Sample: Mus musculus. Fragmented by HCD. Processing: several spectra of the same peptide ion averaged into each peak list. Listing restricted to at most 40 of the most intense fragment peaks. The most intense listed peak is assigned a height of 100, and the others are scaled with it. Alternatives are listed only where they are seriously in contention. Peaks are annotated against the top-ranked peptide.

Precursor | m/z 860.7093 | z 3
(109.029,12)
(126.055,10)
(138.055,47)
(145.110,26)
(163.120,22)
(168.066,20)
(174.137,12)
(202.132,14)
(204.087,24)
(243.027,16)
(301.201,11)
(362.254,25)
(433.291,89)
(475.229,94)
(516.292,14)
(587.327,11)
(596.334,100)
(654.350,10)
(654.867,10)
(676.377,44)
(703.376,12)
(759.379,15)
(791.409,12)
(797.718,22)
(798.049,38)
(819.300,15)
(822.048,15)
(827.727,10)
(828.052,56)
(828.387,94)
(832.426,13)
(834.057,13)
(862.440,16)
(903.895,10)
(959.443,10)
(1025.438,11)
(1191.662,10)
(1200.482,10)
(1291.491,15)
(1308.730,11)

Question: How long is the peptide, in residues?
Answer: 21 residues in total.

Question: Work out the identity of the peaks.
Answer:
y2 +K[iTRAQ4plex]A 362.254
y3 +A 433.291
y6 +GAD 676.377
y7 +D 791.409
y8 +A 862.440
y10 +GK[iTRAQ4plex] 1191.662
y10 2+ 596.334
y12 2+ +VD 703.376
y14 2+ +EE 832.426
b1 +[iTRAQ4plex]-G 202.132
b4 +TGD 475.229
y10-H2O 2+ 587.327
b11-H3PO4 1291.491
b15-H3PO4 2+ 903.895
b18-H3PO4 2+ 1025.438
a1 174.137
precursor-H3PO4 3+ 828.052
internal DGK[iTRAQ4plex]A 516.292
tag ion 145.110
precursor-H3PO4 3+ isotope 828.387

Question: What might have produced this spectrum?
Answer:
1. [iTRAQ4plex]-GTGDC[Carbamidomethyl]S[Phospho]DEEVDGK[iTRAQ4plex]ADGADAK[iTRAQ4plex]A (confidence 99%)